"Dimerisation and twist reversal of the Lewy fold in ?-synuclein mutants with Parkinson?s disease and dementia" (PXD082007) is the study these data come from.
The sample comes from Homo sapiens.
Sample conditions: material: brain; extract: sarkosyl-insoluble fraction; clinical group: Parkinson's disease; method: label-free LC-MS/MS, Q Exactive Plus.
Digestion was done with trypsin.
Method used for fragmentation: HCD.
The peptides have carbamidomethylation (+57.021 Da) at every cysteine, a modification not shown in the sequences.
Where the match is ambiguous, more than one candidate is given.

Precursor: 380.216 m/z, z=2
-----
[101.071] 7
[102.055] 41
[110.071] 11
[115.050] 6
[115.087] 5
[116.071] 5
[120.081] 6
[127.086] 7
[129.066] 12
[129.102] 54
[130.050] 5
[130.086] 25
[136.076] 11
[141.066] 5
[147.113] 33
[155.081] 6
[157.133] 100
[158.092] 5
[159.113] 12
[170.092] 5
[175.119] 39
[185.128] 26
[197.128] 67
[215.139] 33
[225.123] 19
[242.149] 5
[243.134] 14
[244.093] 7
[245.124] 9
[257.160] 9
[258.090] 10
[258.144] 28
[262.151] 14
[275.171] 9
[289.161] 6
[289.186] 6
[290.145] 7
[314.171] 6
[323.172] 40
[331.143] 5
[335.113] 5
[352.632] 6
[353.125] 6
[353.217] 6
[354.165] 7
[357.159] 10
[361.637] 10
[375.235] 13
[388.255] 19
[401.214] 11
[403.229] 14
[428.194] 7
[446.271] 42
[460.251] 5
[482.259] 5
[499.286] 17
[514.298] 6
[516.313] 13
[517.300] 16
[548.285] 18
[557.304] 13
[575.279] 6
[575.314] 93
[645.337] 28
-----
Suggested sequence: ELEALGK (0.55); alternatively other (0.45)
Annotation:
147.113: y1
388.255: y4
517.300: y5
243.134: b2
129.102: y1-H2O
130.086: y1-NH3
499.286: y5-H2O
225.123: b2-H2O
354.165: b3-H2O
102.055: a1
215.139: a2
242.149: ALG internal
314.171: LEA internal